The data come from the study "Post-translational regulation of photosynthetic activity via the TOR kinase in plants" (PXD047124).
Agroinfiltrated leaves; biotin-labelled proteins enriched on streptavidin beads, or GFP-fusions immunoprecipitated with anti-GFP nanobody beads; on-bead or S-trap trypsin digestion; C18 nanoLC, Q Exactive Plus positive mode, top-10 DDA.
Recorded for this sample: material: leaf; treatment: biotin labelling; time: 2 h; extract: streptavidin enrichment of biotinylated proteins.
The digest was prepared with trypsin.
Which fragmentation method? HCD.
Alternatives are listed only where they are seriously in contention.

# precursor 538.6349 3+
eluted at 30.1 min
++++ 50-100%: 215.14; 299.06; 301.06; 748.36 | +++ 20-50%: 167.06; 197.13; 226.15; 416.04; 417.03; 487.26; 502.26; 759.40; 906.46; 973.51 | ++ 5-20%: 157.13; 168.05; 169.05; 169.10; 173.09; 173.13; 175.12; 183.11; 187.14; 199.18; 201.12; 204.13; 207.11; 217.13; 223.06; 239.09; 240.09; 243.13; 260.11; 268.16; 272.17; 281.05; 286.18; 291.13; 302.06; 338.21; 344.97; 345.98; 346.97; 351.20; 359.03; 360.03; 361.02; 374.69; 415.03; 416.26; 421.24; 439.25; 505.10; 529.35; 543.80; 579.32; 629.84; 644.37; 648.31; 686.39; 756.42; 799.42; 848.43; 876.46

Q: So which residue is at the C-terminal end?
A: That is lysine (K).

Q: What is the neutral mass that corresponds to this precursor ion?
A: 1612.883 Da, i.e. (m/z − 1.00728) × 3.

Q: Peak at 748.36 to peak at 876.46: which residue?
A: Delta = 128.10; match: lysine (K) (residue mass 128.09).

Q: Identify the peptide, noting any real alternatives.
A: EILTALPKPGGGEFGK, 0.99

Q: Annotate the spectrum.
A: 204.13: y2, 215.14: a2, 243.13: b2, 268.16: internal LTA-H2O, 286.18: internal LTA, 338.21: b3-H2O, 351.20: y3, 374.69: y8++, 439.25: b4-H2O, 487.26: y10++, 543.80: y11++, 579.32: y12++, 629.84: y13++, 686.39: y14++, 748.36: y8, 876.46: y9, 973.51: y10

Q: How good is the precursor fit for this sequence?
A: +0.3 ppm, based on a calculated m/z of 538.6348.

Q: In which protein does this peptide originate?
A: Aconitate hydratase (LOC104221546, A0A1U7W132, Nicotiana sylvestris), residues 107 to 122; the same sequence is also encoded elsewhere (other genes: 1).

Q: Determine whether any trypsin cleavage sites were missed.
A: Missed sites: 0.

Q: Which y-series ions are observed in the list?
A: y2, y3, y8, y9, y10, y11, y12, y13 and y14.